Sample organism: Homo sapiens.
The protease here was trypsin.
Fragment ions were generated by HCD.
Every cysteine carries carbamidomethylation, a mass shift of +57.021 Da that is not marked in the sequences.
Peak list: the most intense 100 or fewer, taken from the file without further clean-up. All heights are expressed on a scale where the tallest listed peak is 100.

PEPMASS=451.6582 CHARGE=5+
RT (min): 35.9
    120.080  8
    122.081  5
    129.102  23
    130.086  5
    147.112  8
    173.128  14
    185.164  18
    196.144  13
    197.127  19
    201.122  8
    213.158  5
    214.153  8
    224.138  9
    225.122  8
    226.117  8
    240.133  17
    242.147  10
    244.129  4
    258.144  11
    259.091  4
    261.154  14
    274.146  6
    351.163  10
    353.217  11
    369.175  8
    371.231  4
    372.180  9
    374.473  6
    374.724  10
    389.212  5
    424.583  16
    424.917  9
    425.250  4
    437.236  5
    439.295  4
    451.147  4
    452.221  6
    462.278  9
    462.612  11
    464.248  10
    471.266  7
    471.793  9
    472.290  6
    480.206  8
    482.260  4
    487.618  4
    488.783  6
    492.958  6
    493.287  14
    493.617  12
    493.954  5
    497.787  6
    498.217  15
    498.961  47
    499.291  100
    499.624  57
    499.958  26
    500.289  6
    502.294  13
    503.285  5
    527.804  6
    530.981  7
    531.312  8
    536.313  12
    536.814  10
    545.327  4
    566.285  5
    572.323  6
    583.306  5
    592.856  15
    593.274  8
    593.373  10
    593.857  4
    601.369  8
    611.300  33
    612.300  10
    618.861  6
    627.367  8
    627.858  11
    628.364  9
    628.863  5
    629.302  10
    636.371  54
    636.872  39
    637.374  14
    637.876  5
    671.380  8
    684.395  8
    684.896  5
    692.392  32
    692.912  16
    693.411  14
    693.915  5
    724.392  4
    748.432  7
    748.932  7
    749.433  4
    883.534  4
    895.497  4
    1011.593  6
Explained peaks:
147.112,y1
261.154,y2
389.212,y3
502.294,y4
601.369,y5
471.793,y8(2+)
536.313,y9(2+)
592.856,y10(2+)
636.371,y11(2+)
424.583,y11(3+)
692.912,y12(2+)
462.278,y12(3+)
258.144,b2
129.102,y1-H2O
130.086,y1-NH3
244.129,y2-NH3
527.804,y9-NH3(2+)
627.367,y11-H2O(2+)
627.858,y11-NH3(2+)
684.395,y12-NH3(2+)
748.432,y13-NH3(2+)
240.133,b2-H2O
369.175,b3-H2O
498.217,b4-H2O
611.300,b5-H2O
471.266,internal-ERGK
424.917,y11(3+) iso1
425.250,y11(3+) iso2
462.612,y12(3+) iso1
472.290,y8(2+) iso1
536.814,y9(2+) iso1
612.300,b5-H2O iso1
628.364,y11-NH3(2+) iso1
628.863,y11-NH3(2+) iso2
636.872,y11(2+) iso1
637.374,y11(2+) iso2
637.876,y11(2+) iso3
684.896,y12-NH3(2+) iso1
693.411,y12(2+) iso1
693.915,y12(2+) iso2
748.932,y13-NH3(2+) iso1
749.433,y13-NH3(2+) iso2
Proposed peptide: EKEELLQLSIERGKVLQNK (prob. 0.99)
Modifications: none | Calculated mass: 2253.2692 Da | Error: -6.5 ppm | Matched intensity: 43% | Bond coverage: 11 of 18 | From protein: Coiled-coil domain-containing protein 89 (CCDC89, Q8N998) | Residues: 271-289 | Taxon: Homo sapiens | Precursor neutral mass: 2253.255 Da